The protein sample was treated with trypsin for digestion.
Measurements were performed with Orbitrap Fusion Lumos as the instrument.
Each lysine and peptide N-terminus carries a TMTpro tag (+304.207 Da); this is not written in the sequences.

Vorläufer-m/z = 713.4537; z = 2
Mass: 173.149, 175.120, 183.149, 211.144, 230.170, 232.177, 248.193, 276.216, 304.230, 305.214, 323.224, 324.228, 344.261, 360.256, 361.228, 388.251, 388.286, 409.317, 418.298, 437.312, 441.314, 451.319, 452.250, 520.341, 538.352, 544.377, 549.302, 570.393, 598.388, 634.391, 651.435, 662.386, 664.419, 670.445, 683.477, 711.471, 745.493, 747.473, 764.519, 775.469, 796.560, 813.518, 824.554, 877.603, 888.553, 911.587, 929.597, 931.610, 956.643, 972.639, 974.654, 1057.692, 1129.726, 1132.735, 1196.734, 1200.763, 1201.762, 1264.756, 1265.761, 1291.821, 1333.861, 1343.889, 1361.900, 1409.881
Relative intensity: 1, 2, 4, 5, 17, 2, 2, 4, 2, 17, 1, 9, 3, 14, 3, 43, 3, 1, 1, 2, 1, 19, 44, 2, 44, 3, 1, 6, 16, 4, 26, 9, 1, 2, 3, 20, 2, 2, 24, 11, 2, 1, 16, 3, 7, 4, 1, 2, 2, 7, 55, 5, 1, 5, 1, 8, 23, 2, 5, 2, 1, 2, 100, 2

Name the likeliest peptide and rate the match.
M[+15.9949]PILISK - 99%

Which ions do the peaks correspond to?
m/z 451.319: y1
m/z 538.352: y2
m/z 651.435: y3
m/z 764.519: y4
m/z 877.603: y5
m/z 974.654: y6
m/z 452.250: b1
m/z 549.302: b2
m/z 662.386: b3
m/z 775.469: b4
m/z 888.553: b5
m/z 520.341: y2-H2O
m/z 956.643: y6-H2O
m/z 598.388: b3-CH4SO
m/z 711.471: b4-CH4SO
m/z 824.554: b5-CH4SO
m/z 911.587: b6-CH4SO
m/z 634.391: a3
m/z 747.473: a4
m/z 324.228: int. PIL
m/z 437.312: int. PILI
m/z 305.214: cleaved tag